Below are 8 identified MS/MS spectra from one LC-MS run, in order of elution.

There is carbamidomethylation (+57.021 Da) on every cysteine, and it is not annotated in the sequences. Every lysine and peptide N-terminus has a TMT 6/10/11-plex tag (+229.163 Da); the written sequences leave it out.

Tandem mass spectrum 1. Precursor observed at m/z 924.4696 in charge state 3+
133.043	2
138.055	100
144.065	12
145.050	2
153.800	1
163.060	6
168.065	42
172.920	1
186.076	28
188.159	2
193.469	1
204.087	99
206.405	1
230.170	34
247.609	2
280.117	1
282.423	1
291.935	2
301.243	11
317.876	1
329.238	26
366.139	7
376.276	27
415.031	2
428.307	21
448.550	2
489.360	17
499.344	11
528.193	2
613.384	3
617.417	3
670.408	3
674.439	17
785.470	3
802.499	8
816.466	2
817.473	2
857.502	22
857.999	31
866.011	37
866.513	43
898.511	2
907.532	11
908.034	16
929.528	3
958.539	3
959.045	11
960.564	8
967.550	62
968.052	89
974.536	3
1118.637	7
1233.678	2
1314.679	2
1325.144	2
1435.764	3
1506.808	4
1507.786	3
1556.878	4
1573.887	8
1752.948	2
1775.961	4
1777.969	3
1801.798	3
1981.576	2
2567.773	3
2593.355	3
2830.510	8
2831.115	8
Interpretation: VVANGTGTQGQLK with an N-glycan of about 1038 Da, composition not settled, taking the precursor as the M+2 isotope peak
Confidence in the match: 0.90
Observed mass: 2770.387 Da
Peak assignments: oxonium HexNAc fragment = 138.055; oxonium HexNAc fragment = 144.065; oxonium HexNAc-2H2O = 168.065; oxonium HexNAc-H2O = 186.076; oxonium HexNAc = 204.087; whole tag = 230.170; a1 = 301.243; b1 = 329.238; oxonium HexHexNAc = 366.139; y1 = 376.276; b2 = 428.307; y2 = 489.360; b3 = 499.344; oxonium Hex2HexNAc = 528.193; b4 = 613.384; y3 = 617.417; b5 = 670.408; y4 = 674.439; y5-NH3 = 785.470; y5 = 802.499; Y0(2+) = 866.011; Y0(2+) isotope = 866.513; b8 = 929.528; y7 = 960.564; Y1(2+) = 967.550; Y1(2+) isotope = 968.052; y9 = 1118.637

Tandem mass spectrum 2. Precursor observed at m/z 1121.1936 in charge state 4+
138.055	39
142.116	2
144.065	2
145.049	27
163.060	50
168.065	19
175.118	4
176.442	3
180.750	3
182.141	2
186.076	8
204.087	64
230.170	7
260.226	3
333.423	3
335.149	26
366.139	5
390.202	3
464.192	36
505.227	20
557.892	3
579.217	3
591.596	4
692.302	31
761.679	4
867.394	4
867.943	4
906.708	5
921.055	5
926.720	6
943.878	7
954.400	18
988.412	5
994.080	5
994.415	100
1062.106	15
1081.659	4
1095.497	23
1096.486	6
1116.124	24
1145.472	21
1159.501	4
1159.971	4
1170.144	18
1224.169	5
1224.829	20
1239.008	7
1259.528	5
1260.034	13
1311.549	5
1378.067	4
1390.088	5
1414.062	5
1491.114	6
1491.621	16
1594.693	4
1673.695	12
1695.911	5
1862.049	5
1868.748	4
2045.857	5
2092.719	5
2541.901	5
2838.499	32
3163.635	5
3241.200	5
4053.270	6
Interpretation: CDSGFALDSEERN[Glycan:HexNAc2Hex8]CTDIDECR as its M+1 isotope
Confidence in the match: 0.90
Calculated mass: 4479.7343 Da
Observed mass: 4480.745 Da (M+1 peak)
Order not fixed by the main ion series: S3-A6, L7-D8, S9-D16
Peak assignments: oxonium HexNAc fragment = 138.055; oxonium HexNAc fragment = 144.065; oxonium HexNAc-2H2O = 168.065; y1 = 175.118; oxonium HexNAc-H2O = 186.076; oxonium HexNAc = 204.087; whole tag = 230.170; y2 = 335.149; oxonium HexHexNAc = 366.139; b1 = 390.202; y3 = 464.192; b2 = 505.227; y4 = 579.217; y5 = 692.302; b6 = 867.394; Y0(3+) = 926.720; Y1(3+) = 994.415; Y2(3+) = 1062.106; b8 = 1095.497; Y3(3+) = 1116.124; Y4(3+) = 1170.144; Y5(3+) = 1224.169; Y1(2+) = 1491.114; Y1(2+) isotope = 1491.621; Y3(2+) = 1673.695

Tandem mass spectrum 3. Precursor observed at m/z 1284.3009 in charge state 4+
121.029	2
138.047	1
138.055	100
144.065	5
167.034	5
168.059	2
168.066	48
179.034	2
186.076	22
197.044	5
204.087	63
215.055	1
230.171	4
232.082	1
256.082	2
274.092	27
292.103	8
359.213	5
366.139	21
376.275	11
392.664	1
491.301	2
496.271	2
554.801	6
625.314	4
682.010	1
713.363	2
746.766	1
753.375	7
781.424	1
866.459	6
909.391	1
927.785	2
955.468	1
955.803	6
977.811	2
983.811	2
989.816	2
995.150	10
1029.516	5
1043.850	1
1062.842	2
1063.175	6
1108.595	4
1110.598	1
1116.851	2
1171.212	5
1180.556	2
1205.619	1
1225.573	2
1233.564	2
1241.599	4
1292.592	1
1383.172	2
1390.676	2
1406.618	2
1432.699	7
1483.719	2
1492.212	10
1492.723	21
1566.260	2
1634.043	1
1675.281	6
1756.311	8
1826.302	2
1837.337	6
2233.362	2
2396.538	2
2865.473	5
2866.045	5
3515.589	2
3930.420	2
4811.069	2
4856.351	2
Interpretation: EHEGAIYPDNTTDFQRADDK, glycosylated (about 2353 Da of glycan, composition uncertain), taking the precursor as the M+1 isotope peak
Confidence in the match: 0.90
Observed mass: 5133.174 Da
Peak assignments: oxonium HexNAc fragment = 138.055; oxonium HexNAc fragment = 144.065; oxonium HexNAc-2H2O = 168.066; oxonium HexNAc-H2O = 186.076; oxonium HexNAc = 204.087; whole tag = 230.171; b1 = 359.213; oxonium HexHexNAc = 366.139; y1 = 376.275; y2 = 491.301; b2 = 496.271; y7(2+) = 554.801; b3 = 625.314; y10(2+) = 713.363; b5 = 753.375; b6 = 866.459; Y1(3+) = 995.150; b7 = 1029.516; Y2(3+) = 1062.842; Y2(3+) isotope = 1063.175; y7 = 1108.595; Y3(3+) = 1116.851; y8-H2O = 1205.619; b9 = 1241.599; Y0(2+) = 1390.676; Y1(2+) = 1492.212; Y1(2+) isotope = 1492.723

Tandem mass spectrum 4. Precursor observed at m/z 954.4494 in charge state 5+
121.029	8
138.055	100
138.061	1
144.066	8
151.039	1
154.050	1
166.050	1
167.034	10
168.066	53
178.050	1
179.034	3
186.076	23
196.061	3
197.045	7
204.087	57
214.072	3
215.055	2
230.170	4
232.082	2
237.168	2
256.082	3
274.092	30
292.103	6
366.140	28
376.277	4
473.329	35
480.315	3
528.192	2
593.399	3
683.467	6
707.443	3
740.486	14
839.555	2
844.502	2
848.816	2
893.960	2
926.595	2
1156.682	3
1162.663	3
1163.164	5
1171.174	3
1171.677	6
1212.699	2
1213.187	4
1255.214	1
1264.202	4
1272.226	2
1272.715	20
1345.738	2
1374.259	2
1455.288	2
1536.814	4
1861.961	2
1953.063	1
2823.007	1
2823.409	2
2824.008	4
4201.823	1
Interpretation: LHINHNN[Glycan:HexNAc5Hex6Fuc1NeuAc1]LTESVGPLPK as its M+2 isotope
Confidence in the match: 0.90
Calculated mass: 4765.1991 Da
Observed mass: 4767.211 Da (M+2 peak)
Order not fixed by the main ion series: L1-H2, N6-L8, T9-E10, P14-L15
Peak assignments: oxonium HexNAc fragment = 138.055; oxonium HexNAc fragment = 144.066; oxonium HexNAc-2H2O = 168.066; oxonium HexNAc-H2O = 186.076; oxonium HexNAc = 204.087; whole tag = 230.170; y2(2+) = 237.168; oxonium NeuAc-H2O = 274.092; oxonium NeuAc = 292.103; oxonium HexHexNAc = 366.140; y1 = 376.277; y2 = 473.329; b2 = 480.315; oxonium Hex2HexNAc = 528.192; b3 = 593.399; y4 = 683.467; b4 = 707.443; y5 = 740.486; y6 = 839.555; b5 = 844.502; Y1(3+) = 848.816; y7 = 926.595; y9 = 1156.682; Y0(2+) = 1171.174; Y0(2+) isotope = 1171.677; Y1(2+) = 1272.715; Y1+Fuc(2+) = 1345.738; Y2(2+) = 1374.259; Y3(2+) = 1455.288

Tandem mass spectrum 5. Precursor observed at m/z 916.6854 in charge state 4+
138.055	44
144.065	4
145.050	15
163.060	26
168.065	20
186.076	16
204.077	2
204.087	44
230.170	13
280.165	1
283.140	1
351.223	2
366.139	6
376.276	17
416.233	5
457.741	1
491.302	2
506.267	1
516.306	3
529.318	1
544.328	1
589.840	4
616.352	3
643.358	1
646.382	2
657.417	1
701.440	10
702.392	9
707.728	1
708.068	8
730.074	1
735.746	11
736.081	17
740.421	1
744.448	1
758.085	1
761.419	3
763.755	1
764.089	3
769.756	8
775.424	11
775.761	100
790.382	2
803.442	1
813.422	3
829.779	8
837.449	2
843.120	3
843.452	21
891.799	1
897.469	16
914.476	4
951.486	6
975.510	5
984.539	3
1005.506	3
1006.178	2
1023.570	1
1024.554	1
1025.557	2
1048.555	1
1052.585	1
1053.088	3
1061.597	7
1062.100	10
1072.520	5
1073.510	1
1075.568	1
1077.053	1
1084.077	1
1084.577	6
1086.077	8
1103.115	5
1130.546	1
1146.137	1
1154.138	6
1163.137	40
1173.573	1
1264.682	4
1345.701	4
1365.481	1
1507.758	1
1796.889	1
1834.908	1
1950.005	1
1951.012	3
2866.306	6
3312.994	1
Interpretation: GELN[Glycan:HexNAc2Hex7]TSIFSSRPIDK as its M+1 isotope
Confidence in the match: 0.90
Calculated mass: 3661.7121 Da
Observed mass: 3662.712 Da (M+1 peak)
Order not fixed by the main ion series: G1-E2, T5-S6, S9-R11, P12-I13
Peak assignments: oxonium HexNAc fragment = 138.055; oxonium HexNAc fragment = 144.065; oxonium HexNAc-2H2O = 168.065; oxonium HexNAc-H2O = 186.076; oxonium HexNAc = 204.087; whole tag = 230.170; y4(2+) = 351.223; oxonium HexHexNAc = 366.139; y1 = 376.276; b2 = 416.233; y2 = 491.302; y7(2+) = 516.306; b3 = 529.318; y8(2+) = 589.840; b4 = 643.358; y9(2+) = 646.382; y4 = 701.440; Y0(3+) = 708.068; y11(2+) = 740.421; Y1(3+) = 775.761; b6-H2O = 813.422; Y2(3+) = 843.452; Y3(3+) = 897.469; Y4(3+) = 951.486; Y5(3+) = 1005.506; Y0(2+) = 1061.597; Y0(2+) isotope = 1062.100; Y1(2+) = 1163.137; Y2(2+) = 1264.682; Y3(2+) = 1345.701; Y5(2+) = 1507.758

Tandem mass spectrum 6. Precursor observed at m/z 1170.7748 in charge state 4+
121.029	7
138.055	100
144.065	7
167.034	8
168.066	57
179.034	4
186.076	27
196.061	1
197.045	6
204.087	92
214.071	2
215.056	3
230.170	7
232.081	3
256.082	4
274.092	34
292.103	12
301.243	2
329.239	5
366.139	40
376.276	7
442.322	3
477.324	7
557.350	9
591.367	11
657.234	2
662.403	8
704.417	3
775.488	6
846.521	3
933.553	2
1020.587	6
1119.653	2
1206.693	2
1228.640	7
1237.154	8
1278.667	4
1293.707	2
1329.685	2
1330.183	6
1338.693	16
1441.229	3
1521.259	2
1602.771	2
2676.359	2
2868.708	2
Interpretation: VIDFN[Glycan:HexNAc4Hex5NeuAc2]CTTSSVSSALANTK as its M+2 isotope
Confidence in the match: 0.90
Calculated mass: 4677.0660 Da
Observed mass: 4679.070 Da (M+2 peak)
Order not fixed by the main ion series: N5-S9
Peak assignments: oxonium HexNAc fragment = 138.055; oxonium HexNAc fragment = 144.065; oxonium HexNAc-2H2O = 168.066; oxonium HexNAc-H2O = 186.076; oxonium HexNAc = 204.087; whole tag = 230.170; oxonium NeuAc-H2O = 274.092; oxonium NeuAc = 292.103; a1 = 301.243; b1 = 329.239; oxonium HexHexNAc = 366.139; y1 = 376.276; b2 = 442.322; y2 = 477.324; b3 = 557.350; y3 = 591.367; oxonium HexHexNAcNeuAc = 657.234; y4 = 662.403; b4 = 704.417; y5 = 775.488; y6 = 846.521; y7 = 933.553; y8 = 1020.587; y9 = 1119.653; y10 = 1206.693; Y0(2+) = 1237.154; Y1(2+) = 1338.693; Y3(2+) = 1521.259; Y1 = 2676.359

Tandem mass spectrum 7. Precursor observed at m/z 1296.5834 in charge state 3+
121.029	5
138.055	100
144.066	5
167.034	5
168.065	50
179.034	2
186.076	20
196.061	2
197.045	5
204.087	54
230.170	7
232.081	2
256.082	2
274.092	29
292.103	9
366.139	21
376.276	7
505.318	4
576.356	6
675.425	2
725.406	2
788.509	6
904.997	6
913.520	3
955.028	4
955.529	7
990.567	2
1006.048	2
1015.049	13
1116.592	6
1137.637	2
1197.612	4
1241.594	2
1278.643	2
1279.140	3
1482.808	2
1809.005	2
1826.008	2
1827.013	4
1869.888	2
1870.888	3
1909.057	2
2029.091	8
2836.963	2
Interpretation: NMTLFSDLVAEK with an N-glycan of about 2061 Da, composition not settled, taking the precursor as the M+1 isotope peak
Confidence in the match: 0.90
Observed mass: 3886.728 Da
Peak assignments: oxonium HexNAc fragment = 138.055; oxonium HexNAc fragment = 144.066; oxonium HexNAc-2H2O = 168.065; oxonium HexNAc-H2O = 186.076; oxonium HexNAc = 204.087; whole tag = 230.170; oxonium HexHexNAc = 366.139; y1 = 376.276; y2 = 505.318; y3 = 576.356; y4 = 675.425; y5 = 788.509; y7 = 990.567; Y1(2+) = 1015.049; Y2(2+) = 1116.592; y8 = 1137.637; Y3(2+) = 1197.612; Y4(2+) = 1278.643; Y4(2+) isotope = 1279.140; y11 = 1482.808; Y0 = 1826.008; Y0 isotope = 1827.013; Y1 = 2029.091

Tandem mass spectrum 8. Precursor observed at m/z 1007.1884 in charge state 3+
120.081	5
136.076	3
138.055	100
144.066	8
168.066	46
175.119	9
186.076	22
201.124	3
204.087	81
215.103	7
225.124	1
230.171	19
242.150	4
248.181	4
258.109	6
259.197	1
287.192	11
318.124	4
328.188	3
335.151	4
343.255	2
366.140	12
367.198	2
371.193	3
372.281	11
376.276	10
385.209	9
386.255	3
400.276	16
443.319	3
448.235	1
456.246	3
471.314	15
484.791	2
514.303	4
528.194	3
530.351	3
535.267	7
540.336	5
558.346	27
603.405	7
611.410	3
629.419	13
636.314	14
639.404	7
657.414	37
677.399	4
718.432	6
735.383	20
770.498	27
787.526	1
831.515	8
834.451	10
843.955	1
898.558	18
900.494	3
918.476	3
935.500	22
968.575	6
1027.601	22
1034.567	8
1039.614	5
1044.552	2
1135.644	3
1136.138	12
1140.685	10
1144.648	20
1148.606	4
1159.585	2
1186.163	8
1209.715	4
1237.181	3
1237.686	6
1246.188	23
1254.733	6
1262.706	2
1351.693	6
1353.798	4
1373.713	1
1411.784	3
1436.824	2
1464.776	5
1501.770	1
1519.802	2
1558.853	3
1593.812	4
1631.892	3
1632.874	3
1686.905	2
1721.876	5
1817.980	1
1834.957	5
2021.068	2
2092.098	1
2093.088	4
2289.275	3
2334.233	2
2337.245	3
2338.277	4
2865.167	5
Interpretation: GIASVLQELN[Glycan:HexNAc2Hex2]VTVVTSLCR as its M+1 isotope
Confidence in the match: 0.90
Calculated mass: 3017.5417 Da
Observed mass: 3018.543 Da (M+1 peak)
Order not fixed by the main ion series: none
Peak assignments: oxonium HexNAc fragment = 138.055; oxonium HexNAc fragment = 144.066; oxonium HexNAc-2H2O = 168.066; y1 = 175.119; oxonium HexNAc-H2O = 186.076; internal VT = 201.124; oxonium HexNAc = 204.087; whole tag = 230.171; internal LQ = 242.150; internal QE = 258.109; a1 = 259.197; b1 = 287.192; y2-NH3 = 318.124; y2 = 335.151; oxonium HexHexNAc = 366.140; internal LQE = 371.193; a2 = 372.281; b2 = 400.276; a3 = 443.319; y3 = 448.235; internal ELNV = 456.246; b3 = 471.314; oxonium Hex2HexNAc = 528.194; a4 = 530.351; y4 = 535.267; b4-H2O = 540.336; b4 = 558.346; a5 = 629.419; y5 = 636.314; b5-H2O = 639.404; b5 = 657.414; y6 = 735.383; b6 = 770.498; y7 = 834.451; b7 = 898.558; y16-H2O(2+) = 900.494; y8-NH3 = 918.476; y8 = 935.500; b8 = 1027.601; y9 = 1034.567; b9 = 1140.685; Y0(2+) = 1144.648; y10 = 1148.606; Y1(2+) = 1246.188; b10 = 1254.733; b11 = 1353.798; y12-NH3 = 1373.713; b12-H2O = 1436.824; y13-NH3 = 1501.770; y14 = 1631.892; y16 = 1817.980

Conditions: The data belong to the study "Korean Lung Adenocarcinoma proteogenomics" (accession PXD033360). This sample is of Homo sapiens origin. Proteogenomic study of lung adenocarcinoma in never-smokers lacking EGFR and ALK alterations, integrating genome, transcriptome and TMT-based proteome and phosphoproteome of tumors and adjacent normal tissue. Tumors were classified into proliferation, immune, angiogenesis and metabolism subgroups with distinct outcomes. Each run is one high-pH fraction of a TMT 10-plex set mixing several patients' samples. Experimental condition: material: lung tissue; clinical group: never-smoker lung adenocarcinoma without EGFR or ALK alteration; extract: tryptic peptides, high-pH reversed-phase fraction, global proteome; fraction: 22. Protease for the digest: trypsin. MS/MS on Q Exactive, fragmentation by HCD.